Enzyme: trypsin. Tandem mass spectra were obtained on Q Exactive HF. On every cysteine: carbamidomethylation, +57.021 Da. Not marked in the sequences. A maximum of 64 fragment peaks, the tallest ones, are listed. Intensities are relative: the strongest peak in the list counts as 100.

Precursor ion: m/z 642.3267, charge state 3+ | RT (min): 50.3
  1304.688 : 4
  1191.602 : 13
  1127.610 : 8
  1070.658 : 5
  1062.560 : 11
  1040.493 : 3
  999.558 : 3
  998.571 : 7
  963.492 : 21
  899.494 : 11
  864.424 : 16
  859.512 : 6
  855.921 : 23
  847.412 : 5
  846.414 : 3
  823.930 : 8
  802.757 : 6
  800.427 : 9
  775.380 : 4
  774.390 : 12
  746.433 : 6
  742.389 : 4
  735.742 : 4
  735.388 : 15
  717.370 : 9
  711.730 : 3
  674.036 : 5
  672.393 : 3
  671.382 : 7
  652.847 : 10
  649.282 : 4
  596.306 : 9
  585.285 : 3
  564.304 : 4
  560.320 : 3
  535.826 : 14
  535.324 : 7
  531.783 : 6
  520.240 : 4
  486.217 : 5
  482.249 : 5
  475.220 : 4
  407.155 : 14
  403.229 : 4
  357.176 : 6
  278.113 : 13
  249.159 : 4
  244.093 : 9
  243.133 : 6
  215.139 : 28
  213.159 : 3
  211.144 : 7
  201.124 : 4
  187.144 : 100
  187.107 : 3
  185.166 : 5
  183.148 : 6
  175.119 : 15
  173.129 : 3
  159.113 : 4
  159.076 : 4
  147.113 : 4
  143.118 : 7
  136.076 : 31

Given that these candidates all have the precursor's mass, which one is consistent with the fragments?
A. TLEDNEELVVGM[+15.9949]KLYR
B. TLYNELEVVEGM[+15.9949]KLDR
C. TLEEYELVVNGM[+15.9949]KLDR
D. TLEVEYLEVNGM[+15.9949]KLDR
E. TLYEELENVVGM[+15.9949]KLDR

B

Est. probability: 99%
Annotation: a2 = 187.144, Imm-Y = 136.076, b2 = 215.139, y14^2 = 855.921, y8 = 963.492, y7 = 864.424, y1 = 175.119, y6 = 735.388, internal-YNE = 407.155, internal-YN = 278.113, y10 = 1191.602, y13^2 = 774.390, y9 = 1062.560, y8-CH4SO = 899.494, y11^2 = 652.847, y10^2 = 596.306, y12^2 = 717.370, internal-NE = 244.093, y7-CH4SO = 800.427, y10-CH4SO = 1127.610, y6-CH4SO = 671.382, internal-NEL = 357.176, y9^2 = 531.783, internal-EL = 243.133, y8^2 = 482.249, internal-NELE = 486.217, y10-CH4SO^2 = 564.304, y13-CH4SO^2 = 742.389, b4-NH3 = 475.220, internal-LYNE = 520.240, y3 = 403.229, y11 = 1304.688, y7-H2O = 846.414